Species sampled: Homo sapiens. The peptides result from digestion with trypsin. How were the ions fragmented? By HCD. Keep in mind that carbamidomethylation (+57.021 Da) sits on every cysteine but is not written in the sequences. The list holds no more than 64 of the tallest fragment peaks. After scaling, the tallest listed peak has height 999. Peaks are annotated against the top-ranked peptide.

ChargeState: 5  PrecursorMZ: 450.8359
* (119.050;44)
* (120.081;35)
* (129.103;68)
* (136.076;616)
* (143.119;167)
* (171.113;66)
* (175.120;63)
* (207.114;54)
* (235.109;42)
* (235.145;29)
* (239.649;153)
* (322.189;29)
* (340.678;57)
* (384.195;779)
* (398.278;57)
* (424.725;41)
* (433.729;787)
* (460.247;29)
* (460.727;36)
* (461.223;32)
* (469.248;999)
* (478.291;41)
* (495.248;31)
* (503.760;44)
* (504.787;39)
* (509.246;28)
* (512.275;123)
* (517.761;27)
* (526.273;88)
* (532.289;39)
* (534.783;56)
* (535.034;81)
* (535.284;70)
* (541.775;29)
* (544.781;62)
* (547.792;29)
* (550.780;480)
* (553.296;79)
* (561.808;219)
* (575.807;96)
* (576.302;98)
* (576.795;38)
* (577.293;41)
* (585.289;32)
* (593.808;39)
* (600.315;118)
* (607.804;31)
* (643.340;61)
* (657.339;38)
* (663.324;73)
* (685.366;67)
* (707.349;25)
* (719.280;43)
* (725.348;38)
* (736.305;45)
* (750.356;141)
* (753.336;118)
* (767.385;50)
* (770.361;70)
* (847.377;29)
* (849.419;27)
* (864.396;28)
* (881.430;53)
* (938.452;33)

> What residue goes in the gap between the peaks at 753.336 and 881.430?
Peak-to-peak difference 128.094; matches lysine (K), residue mass 128.095.

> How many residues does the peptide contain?
Peptide length = 19 residues.

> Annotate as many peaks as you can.
- 120.081: imm(F)
- 136.076: imm(Y)
- 143.119: int(GI-CO)
- 171.113: int(GI)
- 175.120: y1
- 207.114: int(YA-CO)
- 235.109: int(YA)
- 239.649: y3²⁺
- 322.189: y2
- 340.678: y5²⁺
- 384.195: y6²⁺
- 398.278: int(KGIV)
- 424.725: y7-H2O²⁺
- 433.729: y7²⁺
- 460.247: y8-H2O²⁺
- 460.727: b8-H2O²⁺
- 469.248: y8²⁺
- 478.291: y3
- 517.761: b9-NH3²⁺
- 526.273: b9²⁺
- 541.775: y9-H2O²⁺
- 550.780: y9²⁺
- 575.807: b10²⁺
- 600.315: y10²⁺
- 657.339: b11²⁺
- 663.324: y5-NH3
- 685.366: y12²⁺
- 736.305: b6-NH3
- 750.356: y6-NH3
- 753.336: b6
- 767.385: y6
- 849.419: y7-NH3
- 864.396: b7-NH3
- 881.430: b7
- 938.452: b8

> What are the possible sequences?
NGDRYFKGIVYAVSSDRFR, probability 0.99

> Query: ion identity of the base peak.
The peak at m/z 469.248 is assigned to y8²⁺, which represents the last 8 residues (AVSSDRFR), charge 2+.